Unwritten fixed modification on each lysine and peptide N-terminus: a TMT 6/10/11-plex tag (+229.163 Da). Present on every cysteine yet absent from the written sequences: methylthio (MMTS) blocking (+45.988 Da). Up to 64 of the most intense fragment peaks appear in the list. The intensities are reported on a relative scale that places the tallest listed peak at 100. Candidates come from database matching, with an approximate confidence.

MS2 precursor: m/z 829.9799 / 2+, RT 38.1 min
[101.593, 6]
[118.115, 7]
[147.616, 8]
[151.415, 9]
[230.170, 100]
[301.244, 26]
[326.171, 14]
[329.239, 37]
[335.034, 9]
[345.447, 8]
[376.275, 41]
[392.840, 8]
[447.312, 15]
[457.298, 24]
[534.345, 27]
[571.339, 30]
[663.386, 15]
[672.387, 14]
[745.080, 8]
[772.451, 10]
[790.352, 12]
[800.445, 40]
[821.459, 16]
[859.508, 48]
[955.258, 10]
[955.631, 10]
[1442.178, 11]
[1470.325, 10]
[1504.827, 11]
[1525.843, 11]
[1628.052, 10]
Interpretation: VQNTQPVESAK (99%)
Modifications: only the fixed ones
Formula: C66[13C]8H125N17[15N]2O23
Calculated monoisotopic mass: 1657.9405 Da
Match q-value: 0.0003
From protein: Nucleobindin 2 (NUCB2, A0A5F9CZD4)
Position in protein: 90-100
Species: Oryctolagus cuniculus
Measured neutral mass: 1657.945 Da
Residues whose order the peaks leave open: P6-V7
Assigned peaks:
230.170 → cleaved tag
859.508 → y6
376.275 → y1
800.445 → b5
329.239 → b1
571.339 → b3
534.345 → y3
301.244 → a1
457.298 → b2
821.459 → p-NH3(2+)
663.386 → y4
447.312 → y2
326.171 → internal PVE
672.387 → b4
772.451 → a5

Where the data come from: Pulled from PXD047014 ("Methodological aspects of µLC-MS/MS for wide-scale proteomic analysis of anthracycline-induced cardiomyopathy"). Sample source (organism): Oryctolagus cuniculus. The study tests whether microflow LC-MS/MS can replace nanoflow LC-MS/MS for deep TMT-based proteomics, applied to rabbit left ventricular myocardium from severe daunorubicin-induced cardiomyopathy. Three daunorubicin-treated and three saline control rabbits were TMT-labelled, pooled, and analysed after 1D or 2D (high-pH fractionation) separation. Digest: trypsin. Acquisition: HCD on Q Exactive.